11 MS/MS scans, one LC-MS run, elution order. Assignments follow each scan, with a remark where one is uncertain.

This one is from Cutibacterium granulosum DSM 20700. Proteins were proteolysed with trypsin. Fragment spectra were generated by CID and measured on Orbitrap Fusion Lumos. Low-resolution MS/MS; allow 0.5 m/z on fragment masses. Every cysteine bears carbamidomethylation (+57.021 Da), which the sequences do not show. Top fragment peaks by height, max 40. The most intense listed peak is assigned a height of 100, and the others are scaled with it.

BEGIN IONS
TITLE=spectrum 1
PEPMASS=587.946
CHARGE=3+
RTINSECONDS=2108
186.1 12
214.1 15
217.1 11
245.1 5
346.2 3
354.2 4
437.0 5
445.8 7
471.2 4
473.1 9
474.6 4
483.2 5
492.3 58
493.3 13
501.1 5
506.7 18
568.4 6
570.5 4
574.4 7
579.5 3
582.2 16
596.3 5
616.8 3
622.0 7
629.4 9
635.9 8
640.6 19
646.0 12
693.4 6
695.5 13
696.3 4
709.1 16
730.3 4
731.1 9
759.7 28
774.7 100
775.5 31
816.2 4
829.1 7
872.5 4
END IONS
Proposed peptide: MLTHLFECTHPGYR
Probability correct: 99%
Chemical formula: C78H116N22O21S2
Monoisotopic mass: 1760.8127 Da
Share of listed intensity explained: 49%
Protein: DUF3027 domain-containing protein (H641_09014, U1GEB2)
Peaks accounted for: 492.3 is y4, 629.4 is y5, 730.3 is y6, 445.8 is y7++, 640.6 is y10++, 709.1 is y11++, 473.1 is y11+++, 759.7 is y12++, 506.7 is y12+++, 816.2 is y13++, 245.1 is b2, 346.2 is b3, 483.2 is b4, 596.3 is b5, 872.5 is b7, 635.9 is b10++, 217.1 is a2, 568.4 is a5, 582.2 is precursor-H2O+++, 493.3 is y4 M+1

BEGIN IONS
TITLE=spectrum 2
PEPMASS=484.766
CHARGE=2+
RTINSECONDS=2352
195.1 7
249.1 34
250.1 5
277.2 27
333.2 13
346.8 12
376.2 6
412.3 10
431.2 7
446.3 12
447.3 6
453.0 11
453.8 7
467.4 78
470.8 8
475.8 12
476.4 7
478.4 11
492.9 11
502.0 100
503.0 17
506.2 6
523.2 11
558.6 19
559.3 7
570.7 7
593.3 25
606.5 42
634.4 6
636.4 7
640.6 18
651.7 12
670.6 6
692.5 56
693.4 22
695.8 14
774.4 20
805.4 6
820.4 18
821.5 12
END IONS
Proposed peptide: YLVM[Oxidation]LSAR
Probability correct: 99%
Chemical formula: C43H73N11O12S
Monoisotopic mass: 967.5161 Da
Share of listed intensity explained: 34%
Peaks accounted for: 333.2 is y3, 446.3 is y4, 593.3 is y5, 692.5 is y6, 346.8 is y6++, 805.4 is y7, 277.2 is b2, 376.2 is b3, 523.2 is b4, 636.4 is b5, 249.1 is a2, 475.8 is precursor-H2O++, 693.4 is y6 M+1

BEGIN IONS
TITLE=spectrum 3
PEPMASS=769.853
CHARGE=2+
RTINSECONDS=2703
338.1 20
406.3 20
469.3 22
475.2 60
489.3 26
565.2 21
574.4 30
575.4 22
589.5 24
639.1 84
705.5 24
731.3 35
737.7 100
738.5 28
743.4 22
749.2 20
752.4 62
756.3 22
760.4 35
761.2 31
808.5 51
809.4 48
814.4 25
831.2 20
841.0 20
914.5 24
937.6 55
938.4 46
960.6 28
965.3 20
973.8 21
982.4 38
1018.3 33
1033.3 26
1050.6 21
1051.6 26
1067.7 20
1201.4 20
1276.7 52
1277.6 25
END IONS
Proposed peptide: DM[Oxidation]PELEAYVHYR
Probability correct: 99%
Chemical formula: C68H99N17O22S
Monoisotopic mass: 1537.6871 Da
Share of listed intensity explained: 42%
Peaks accounted for: 338.1 is y2, 475.2 is y3, 574.4 is y4, 808.5 is y6, 937.6 is y7, 469.3 is y7++, 1050.6 is y8, 1276.7 is y10, 639.1 is y10++, 489.3 is b4, 731.3 is b6, 965.3 is b8, 1201.4 is b10, 760.4 is precursor-H2O++, 1277.6 is y10 M+1

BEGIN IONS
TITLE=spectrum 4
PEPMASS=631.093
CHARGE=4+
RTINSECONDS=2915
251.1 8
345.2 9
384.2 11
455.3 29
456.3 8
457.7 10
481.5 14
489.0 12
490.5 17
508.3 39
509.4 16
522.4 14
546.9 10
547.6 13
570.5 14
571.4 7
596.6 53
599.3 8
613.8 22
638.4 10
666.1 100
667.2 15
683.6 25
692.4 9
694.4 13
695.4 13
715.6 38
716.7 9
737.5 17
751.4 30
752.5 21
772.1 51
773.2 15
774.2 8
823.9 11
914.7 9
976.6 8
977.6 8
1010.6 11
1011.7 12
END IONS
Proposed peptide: AKGVVPGLGTVLVGDDPASHQYVGGK
Probability correct: 90%
Chemical formula: C112H181N31O35
Monoisotopic mass: 2520.3336 Da
Share of listed intensity explained: 51%
Peaks accounted for: 522.4 is y10++, 666.1 is y13++, 715.6 is y14++, 772.1 is y15++, 638.4 is y19+++, 455.3 is b5, 490.5 is b11++, 546.9 is b12++, 596.6 is b13++, 823.9 is b18++, 976.6 is y20-H2O++, 751.4 is a9, 456.3 is b5 M+1

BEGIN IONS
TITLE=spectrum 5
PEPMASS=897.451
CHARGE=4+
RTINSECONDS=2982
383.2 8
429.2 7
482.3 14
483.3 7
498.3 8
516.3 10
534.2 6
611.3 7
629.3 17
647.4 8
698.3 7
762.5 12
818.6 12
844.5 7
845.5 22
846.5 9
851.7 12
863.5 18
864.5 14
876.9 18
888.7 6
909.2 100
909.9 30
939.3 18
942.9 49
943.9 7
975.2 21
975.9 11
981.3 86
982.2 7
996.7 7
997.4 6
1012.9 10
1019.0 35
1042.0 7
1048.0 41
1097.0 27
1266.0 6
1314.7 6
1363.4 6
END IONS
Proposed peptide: EAVFSIDTPPPTVSGHLHPGHVFSYTHTDTIAR
Probability correct: 90%
Chemical formula: C162H240N44O49
Monoisotopic mass: 3585.7641 Da
Share of listed intensity explained: 65%
Protein: Valine--tRNA ligase (valS, A0A9X5LTV8)
Peaks accounted for: 851.7 is y15++, 1266.0 is y23++, 876.9 is y24+++, 909.2 is y25+++, 942.9 is y26+++, 981.3 is y27+++, 1048.0 is y29+++, 1097.0 is y30+++, 534.2 is b5, 647.4 is b6, 762.5 is b7, 863.5 is b8, 818.6 is b16++, 429.2 is b4-H2O, 516.3 is b5-H2O, 629.3 is b6-H2O, 845.5 is b8-H2O, 846.5 is b8-H2O M+1

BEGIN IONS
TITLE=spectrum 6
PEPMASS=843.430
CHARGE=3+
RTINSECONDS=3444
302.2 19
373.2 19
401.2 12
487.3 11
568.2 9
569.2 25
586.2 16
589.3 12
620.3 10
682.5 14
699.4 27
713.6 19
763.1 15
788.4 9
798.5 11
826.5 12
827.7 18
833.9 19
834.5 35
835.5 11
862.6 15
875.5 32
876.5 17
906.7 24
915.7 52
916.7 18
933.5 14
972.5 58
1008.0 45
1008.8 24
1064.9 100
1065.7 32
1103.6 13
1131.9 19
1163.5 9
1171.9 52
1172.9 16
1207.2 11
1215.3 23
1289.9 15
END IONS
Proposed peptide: VSDVNALYAAVGEHNISAQTVVDR
Probability correct: 99%
Chemical formula: C108H174N32O38
Monoisotopic mass: 2527.2667 Da
Share of listed intensity explained: 71%
Peaks accounted for: 589.3 is y5, 788.4 is y7, 875.5 is y8, 620.3 is y11++, 713.6 is y13++, 763.1 is y14++, 798.5 is y15++, 833.9 is y16++, 915.7 is y17++, 972.5 is y18++, 1008.0 is y19++, 1064.9 is y20++, 1171.9 is y22++, 1215.3 is y23++, 302.2 is b3, 401.2 is b4, 586.2 is b6, 699.4 is b7, 933.5 is b9, 1103.6 is b11, 827.7 is b16++, 682.5 is b7-NH3, 487.3 is a5, 906.7 is b18++ or y17-H2O++, 876.5 is y8 M+1

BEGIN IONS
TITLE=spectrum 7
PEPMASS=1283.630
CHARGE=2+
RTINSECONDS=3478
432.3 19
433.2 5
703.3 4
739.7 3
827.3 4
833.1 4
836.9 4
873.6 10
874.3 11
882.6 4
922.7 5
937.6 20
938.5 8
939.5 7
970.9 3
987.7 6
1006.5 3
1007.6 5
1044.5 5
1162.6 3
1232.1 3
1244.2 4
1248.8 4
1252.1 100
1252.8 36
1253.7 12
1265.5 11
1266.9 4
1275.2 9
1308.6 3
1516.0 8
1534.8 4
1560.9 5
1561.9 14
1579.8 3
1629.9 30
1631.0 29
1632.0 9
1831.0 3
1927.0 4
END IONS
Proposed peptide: TYGSPIVLRPITSEDAM[Oxidation]TADWAR
Probability correct: 60%
Competing matches: other (prob. 40%)
Peaks accounted for: 432.3 is y3, 937.6 is y8, 1579.8 is y14, 987.7 is b9, 1629.9 is b15, 1561.9 is y14-H2O, 433.2 is y3 M+1, 938.5 is y8 M+1, 1631.0 is b15 M+1

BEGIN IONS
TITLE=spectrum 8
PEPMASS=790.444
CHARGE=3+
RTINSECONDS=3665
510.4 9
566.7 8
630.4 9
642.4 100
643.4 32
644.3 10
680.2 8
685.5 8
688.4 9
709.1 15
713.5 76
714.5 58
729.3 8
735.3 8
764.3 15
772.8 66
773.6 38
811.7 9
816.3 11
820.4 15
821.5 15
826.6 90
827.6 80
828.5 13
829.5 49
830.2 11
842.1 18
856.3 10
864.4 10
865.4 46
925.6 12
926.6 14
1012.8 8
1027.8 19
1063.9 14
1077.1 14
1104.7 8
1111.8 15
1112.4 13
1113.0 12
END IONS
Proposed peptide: KAM[Oxidation]LQDIATLTGGQVIAPEVGLK
Probability correct: 90%
Chemical formula: C104H181N27O33S
Monoisotopic mass: 2368.3036 Da
Share of listed intensity explained: 43%
Peaks accounted for: 642.4 is y6, 713.5 is y7, 826.6 is y8, 925.6 is y9, 816.3 is b7, 630.4 is b12++, 772.8 is b15++, 864.4 is b17++, 685.5 is b6-H2O, 1112.4 is b22++ or y22-H2O++, 643.4 is y6 M+1

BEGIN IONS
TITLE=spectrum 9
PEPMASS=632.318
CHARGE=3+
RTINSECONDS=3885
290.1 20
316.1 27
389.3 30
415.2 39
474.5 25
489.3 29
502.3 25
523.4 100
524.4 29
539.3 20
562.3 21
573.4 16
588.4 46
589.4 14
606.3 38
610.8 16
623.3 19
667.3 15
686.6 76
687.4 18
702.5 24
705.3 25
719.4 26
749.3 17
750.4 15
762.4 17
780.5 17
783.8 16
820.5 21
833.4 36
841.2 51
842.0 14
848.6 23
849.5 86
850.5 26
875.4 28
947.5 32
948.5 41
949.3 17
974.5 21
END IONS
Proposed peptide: DELPHSVAVEIVEMGNR
Probability correct: 90%
Chemical formula: C80H131N23O28S
Monoisotopic mass: 1893.9255 Da
Share of listed intensity explained: 26%
Protein: GTPase Era (era, U1GP68)
Peaks accounted for: 606.3 is y5, 705.3 is y6, 947.5 is y8, 849.5 is b8, 948.5 is b9, 539.3 is b10++, 474.5 is y8++ or b9++, 850.5 is b8 M+1, 949.3 is b9 M+1

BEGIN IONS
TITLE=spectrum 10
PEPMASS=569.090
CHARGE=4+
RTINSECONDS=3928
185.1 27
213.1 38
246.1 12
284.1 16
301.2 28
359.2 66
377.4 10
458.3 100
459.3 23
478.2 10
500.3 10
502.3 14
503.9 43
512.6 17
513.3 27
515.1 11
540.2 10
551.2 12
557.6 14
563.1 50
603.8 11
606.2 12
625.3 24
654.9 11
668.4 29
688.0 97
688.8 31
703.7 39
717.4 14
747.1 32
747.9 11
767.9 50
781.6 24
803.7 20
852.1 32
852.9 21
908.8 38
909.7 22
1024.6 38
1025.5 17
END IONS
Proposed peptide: LVVIDKIPFPRPDDPLVLAR
Probability correct: 99%
Chemical formula: C107H177N27O27
Monoisotopic mass: 2272.3307 Da
Share of listed intensity explained: 58%
Peaks accounted for: 246.1 is y2, 359.2 is y3, 458.3 is y4, 625.3 is y11++, 747.1 is y13++, 654.9 is y17+++, 688.0 is y18+++, 213.1 is b2, 540.2 is b5, 781.6 is b7, 513.3 is b9++, 852.1 is b15++, 908.8 is b16++, 606.2 is b16+++, 185.1 is a2, 284.1 is a3, 668.4 is y6 or b6, 803.7 is y14++ or b14++, 459.3 is y4 M+1

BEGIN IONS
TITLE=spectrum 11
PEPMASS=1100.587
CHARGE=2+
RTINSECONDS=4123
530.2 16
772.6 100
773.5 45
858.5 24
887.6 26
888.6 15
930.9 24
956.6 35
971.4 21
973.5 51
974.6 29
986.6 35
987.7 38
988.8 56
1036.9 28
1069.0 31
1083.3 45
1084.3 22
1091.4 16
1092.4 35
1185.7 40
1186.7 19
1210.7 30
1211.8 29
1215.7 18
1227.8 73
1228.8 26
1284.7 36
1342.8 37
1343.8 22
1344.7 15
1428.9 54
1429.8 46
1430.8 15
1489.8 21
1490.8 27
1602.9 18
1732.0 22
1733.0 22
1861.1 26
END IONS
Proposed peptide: KPDKELFDQIVDELGIANR
Probability correct: 99%
Chemical formula: C97H158N26O32
Monoisotopic mass: 2199.1535 Da
Share of listed intensity explained: 66%
Protein: ABC transporter (L860_05985, A0A9X5LUA2)
Peaks accounted for: 530.2 is y5, 772.6 is y7, 887.6 is y8, 986.6 is y9, 1227.8 is y11, 1342.8 is y12, 1489.8 is y13, 1602.9 is y14, 1732.0 is y15, 930.9 is y16++, 1036.9 is y18++, 858.5 is b7, 973.5 is b8, 1428.9 is b12, 1210.7 is y11-NH3, 956.6 is b8-NH3 or b17++, 1091.4 is precursor-H2O++, 773.5 is y7 M+1, 888.6 is y8 M+1, 974.6 is b8 M+1, 1211.8 is y11-NH3 M+1, 1228.8 is y11 M+1, 1343.8 is y12 M+1, 1429.8 is b12 M+1, 1733.0 is y15 M+1